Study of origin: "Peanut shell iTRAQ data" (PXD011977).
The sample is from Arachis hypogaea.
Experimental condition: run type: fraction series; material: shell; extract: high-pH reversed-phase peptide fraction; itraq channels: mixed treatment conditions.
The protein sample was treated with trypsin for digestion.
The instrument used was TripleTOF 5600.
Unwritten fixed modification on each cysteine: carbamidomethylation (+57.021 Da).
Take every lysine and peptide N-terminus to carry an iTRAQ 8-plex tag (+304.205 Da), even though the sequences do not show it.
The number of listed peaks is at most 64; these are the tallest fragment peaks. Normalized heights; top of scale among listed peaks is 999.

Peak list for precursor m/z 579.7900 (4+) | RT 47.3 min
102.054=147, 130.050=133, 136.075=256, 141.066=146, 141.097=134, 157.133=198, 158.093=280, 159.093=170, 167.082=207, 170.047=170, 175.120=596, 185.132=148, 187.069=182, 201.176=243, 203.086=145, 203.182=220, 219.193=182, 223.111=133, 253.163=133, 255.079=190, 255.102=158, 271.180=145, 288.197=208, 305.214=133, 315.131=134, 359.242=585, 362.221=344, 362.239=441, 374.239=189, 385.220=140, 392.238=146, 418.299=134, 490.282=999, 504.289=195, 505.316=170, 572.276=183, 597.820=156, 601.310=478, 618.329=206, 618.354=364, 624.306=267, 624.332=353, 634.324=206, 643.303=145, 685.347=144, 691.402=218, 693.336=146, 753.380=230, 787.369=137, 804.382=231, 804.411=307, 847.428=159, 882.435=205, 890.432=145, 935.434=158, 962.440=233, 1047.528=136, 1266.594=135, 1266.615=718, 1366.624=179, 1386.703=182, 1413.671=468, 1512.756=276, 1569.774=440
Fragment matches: 175.120 y1 +R | 359.242 y3 +AL | 490.282 y4 +M | 618.329 y5 +Q | 804.411 y7 +GE | 362.239 b1 +G | 624.332 b3 +FD | 753.380 b4 +E | 1266.615 b8 | 1413.671 b9 +F | 1512.756 b10 +V | 1569.774 b11 +G | 158.093 y1-NH3 | 271.180 y2-NH3 | 601.310 y5-NH3 | 787.369 y7-NH3 | 203.086 int MA | 315.131 int GEQ | 385.220 int IRD | 305.214 intact tag
Putative peptide: GFDEEIRDFVGEQMALR
Assignment confidence: 99%
Mods: only the fixed ones
Calculated monoisotopic mass: 2315.1523 Da
Explained intensity: 47%
Neutral mass: 2315.131 Da
Order not fixed by the main ion series: F2-D3, E5-D8, A15-L16